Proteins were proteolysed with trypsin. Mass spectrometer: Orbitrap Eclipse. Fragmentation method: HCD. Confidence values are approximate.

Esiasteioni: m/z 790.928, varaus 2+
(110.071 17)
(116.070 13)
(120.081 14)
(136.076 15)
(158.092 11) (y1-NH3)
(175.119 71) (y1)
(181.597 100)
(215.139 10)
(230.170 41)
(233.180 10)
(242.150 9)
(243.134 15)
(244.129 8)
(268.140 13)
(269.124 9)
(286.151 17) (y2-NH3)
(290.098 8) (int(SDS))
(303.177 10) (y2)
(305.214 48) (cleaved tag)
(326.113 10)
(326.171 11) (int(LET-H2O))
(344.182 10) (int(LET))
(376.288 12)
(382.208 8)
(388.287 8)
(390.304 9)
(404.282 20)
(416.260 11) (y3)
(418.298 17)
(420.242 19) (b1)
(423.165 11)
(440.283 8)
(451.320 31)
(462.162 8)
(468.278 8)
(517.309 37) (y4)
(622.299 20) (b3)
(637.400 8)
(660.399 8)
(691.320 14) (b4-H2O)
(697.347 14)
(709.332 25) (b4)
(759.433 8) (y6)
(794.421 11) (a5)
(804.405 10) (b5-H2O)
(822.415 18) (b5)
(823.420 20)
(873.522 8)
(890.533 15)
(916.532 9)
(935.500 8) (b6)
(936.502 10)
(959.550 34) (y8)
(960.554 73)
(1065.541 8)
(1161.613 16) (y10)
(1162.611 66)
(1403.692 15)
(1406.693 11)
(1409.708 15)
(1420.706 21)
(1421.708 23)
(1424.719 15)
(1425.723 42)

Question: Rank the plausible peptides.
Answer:
* (tmtpro)-DSDSILETLQR | secure